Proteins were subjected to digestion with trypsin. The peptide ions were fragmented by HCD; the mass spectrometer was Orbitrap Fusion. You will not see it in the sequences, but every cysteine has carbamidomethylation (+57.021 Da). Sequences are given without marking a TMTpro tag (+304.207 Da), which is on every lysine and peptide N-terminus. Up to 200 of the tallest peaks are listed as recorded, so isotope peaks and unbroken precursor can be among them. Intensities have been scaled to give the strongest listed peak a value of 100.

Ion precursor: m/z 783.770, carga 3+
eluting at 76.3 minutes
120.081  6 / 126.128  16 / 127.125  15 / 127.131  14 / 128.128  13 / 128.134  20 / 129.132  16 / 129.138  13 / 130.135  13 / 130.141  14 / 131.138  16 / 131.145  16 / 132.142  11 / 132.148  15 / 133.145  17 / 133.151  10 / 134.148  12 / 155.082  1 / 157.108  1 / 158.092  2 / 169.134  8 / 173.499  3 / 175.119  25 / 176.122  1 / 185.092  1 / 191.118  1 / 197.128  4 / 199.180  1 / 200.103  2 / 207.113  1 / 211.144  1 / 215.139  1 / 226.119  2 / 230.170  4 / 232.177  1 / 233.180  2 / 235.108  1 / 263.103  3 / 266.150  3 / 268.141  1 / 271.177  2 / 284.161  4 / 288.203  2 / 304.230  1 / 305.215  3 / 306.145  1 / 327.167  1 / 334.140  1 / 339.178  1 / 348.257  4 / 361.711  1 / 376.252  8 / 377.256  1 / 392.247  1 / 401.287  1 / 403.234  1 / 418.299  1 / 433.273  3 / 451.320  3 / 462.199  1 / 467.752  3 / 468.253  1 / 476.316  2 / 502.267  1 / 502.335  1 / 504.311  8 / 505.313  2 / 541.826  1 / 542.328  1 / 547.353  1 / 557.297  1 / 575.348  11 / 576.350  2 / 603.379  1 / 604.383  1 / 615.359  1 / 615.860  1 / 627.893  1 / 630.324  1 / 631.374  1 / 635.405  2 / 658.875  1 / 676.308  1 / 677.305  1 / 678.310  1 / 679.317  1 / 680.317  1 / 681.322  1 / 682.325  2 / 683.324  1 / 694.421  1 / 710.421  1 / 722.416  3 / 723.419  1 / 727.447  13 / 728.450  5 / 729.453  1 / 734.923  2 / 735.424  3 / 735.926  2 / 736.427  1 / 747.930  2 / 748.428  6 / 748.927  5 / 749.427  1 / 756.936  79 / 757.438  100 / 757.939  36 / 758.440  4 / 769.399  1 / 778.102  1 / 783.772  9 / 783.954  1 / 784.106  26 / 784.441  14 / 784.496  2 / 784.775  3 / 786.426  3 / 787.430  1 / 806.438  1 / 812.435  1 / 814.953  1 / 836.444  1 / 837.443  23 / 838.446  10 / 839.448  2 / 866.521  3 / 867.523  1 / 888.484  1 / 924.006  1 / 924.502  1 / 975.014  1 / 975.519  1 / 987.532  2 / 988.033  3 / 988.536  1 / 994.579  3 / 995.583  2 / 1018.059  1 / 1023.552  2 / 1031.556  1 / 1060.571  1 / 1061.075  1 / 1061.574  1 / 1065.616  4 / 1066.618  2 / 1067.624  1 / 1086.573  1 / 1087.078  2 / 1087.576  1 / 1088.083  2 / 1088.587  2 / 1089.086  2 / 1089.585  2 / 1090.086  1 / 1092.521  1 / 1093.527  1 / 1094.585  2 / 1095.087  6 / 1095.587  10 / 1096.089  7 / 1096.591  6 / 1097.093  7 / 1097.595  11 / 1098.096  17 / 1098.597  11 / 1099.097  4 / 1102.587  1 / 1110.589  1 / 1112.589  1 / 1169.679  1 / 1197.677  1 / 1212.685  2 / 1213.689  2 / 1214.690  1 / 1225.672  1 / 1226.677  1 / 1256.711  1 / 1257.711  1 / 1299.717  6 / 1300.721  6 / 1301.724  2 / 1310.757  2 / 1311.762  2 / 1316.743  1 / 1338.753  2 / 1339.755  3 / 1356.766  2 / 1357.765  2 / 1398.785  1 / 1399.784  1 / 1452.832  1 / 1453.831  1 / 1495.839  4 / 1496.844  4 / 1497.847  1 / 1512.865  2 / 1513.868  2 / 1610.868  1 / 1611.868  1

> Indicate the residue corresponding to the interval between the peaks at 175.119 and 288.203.
The spacing of 113.084 matches leucine or isoleucine (L/I), whose residue mass is 113.084.

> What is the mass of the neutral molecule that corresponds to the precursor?
A neutral mass of 2348.288 Da follows from (m/z − 1.00728) × 3.

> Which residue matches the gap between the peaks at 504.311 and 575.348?
The residue mass of alanine (A) is 71.037, which matches the gap of 71.037.

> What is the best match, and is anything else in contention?
AGAAFDPVSFAQRPQTLLR (confidence 0.99)

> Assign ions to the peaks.
120.081 imm(F), 126.128 tag reporter, 127.125 tag reporter, 127.131 tag reporter, 128.128 tag reporter, 128.134 tag reporter, 129.132 tag reporter, 129.138 tag reporter, 130.135 tag reporter, 130.141 tag reporter, 131.138 tag reporter, 131.145 tag reporter, 132.142 tag reporter, 132.148 tag reporter, 133.145 tag reporter, 133.151 tag reporter, 134.148 tag reporter, 157.108 y1-H2O, 158.092 y1-NH3, 169.134 internal PV-CO, 175.119 y1, 176.122 y1 M+1, 197.128 internal PV, 200.103 internal AQ, 207.113 internal SF-CO, 215.139 internal TL, 226.119 internal PQ, 235.108 internal SF, 263.103 internal FD, 266.150 internal PVS-H2O, 271.177 y2-NH3, 284.161 internal PVS, 288.203 y2, 305.215 intact tag, 306.145 internal SFA, 327.167 internal PQT, 334.140 internal AFD, 348.257 a1, 376.252 b1, 377.256 b1 M+1, 401.287 y3, 433.273 b2, 476.316 a3, 502.267 internal PVSFA, 502.335 y4, 504.311 b3, 505.313 b3 M+1, 541.826 y9^2, 542.328 y9^2 M+1, 547.353 a4, 575.348 b4, 576.350 b4 M+1, 615.359 y10^2, 615.860 y10^2 M+1, 630.324 internal PVSFAQ, 658.875 y11^2, 694.421 a5, 710.421 y6-NH3, 722.416 b5, 723.419 b5 M+1, 727.447 y6, 728.450 y6 M+1, 729.453 y6 M+2, 747.930 y13-H2O^2, 748.428 y13-NH3^2, 748.927 y13-NH3^2 M+1, 749.427 y13-NH3^2 M+2, 756.936 y13^2, 757.438 y13^2 M+1, 757.939 y13^2 M+2, 758.440 y13^2 M+3, 778.102 prec-NH3^3, 783.772 prec^3, 837.443 b6, 838.446 b6 M+1, 839.448 b6 M+2, 866.521 y7-NH3, 867.523 y7-NH3 M+1, 975.014 b16^2, 975.519 b16^2 M+1, 987.532 y18^2, 988.033 y18^2 M+1, 988.536 y18^2 M+2, 994.579 y8-NH3, 995.583 y8-NH3 M+1, 1031.556 b17^2, 1065.616 y9-NH3, 1066.618 y9-NH3 M+1, 1067.624 y9-NH3 M+2, 1102.587 b9-H2O, 1212.685 y10-NH3, 1213.689 y10-NH3 M+1, 1214.690 y10-NH3 M+2, 1299.717 y11-NH3, 1300.721 y11-NH3 M+1, 1301.724 y11-NH3 M+2, 1316.743 y11, 1398.785 y12-NH3, 1399.784 y12-NH3 M+1, 1495.839 y13-NH3, 1496.844 y13-NH3 M+1, 1497.847 y13-NH3 M+2, 1512.865 y13, 1513.868 y13 M+1, 1610.868 y14-NH3, 1611.868 y14-NH3 M+1

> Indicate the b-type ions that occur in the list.
b1, b2, b3, b4, b5, b6, b16 and b17.

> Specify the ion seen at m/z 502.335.
The identity of the m/z 502.335 peak is y4: the last 4 residues (TLLR), charge 1+.